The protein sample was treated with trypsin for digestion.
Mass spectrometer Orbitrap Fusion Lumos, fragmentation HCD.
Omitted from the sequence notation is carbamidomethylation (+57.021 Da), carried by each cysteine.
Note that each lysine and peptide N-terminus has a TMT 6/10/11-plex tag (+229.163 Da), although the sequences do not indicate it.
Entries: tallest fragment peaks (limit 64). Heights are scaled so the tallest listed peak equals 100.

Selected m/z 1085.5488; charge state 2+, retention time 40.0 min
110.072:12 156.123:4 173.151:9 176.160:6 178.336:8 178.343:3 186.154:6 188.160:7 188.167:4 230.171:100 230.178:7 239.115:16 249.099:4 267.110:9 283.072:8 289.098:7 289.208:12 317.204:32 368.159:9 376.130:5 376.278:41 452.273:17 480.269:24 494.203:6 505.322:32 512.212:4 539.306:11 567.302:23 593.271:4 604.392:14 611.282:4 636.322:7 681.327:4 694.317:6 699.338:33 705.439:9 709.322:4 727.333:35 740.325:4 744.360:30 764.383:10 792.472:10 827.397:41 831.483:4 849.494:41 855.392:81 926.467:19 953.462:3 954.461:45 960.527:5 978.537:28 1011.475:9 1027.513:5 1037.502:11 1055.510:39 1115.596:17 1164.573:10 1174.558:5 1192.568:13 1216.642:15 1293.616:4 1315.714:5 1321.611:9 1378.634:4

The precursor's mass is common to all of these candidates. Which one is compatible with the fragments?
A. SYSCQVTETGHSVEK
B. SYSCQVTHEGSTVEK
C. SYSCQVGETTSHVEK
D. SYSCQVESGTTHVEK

B fits best. How many b and y ions does each candidate match? 13 for A, 20 for B, 12 for C and 11 for D.

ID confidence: near certain, 99%
Peaks accounted for:
ion	m/z
whole tag	230.171
b5	855.392
b6	954.461
y6	849.494
a5	827.397
y1	376.278
b7	1055.510
b4	727.333
a4	699.338
b1	317.204
y2	505.322
y7	978.537
b2	480.269
b3	567.302
a6	926.467
y8	1115.596
a2	452.273
int(TH)	239.115
y9	1216.642
y3	604.392
b8	1192.568
a1	289.208
immonium H	110.072
a3	539.306
b7-H2O	1037.502
a8	1164.573
y5	792.472
b9	1321.611
int(THE)	368.159
y4	705.439
int(HE)	267.110
int(CQ)	289.098
y7-H2O	960.527
y10	1315.714
int(SCQ)	376.130
a7	1027.513
b8-H2O	1174.558
b10	1378.634
int(HE-H2O)	249.099
b4-H2O	709.322
a9	1293.616
y6-H2O	831.483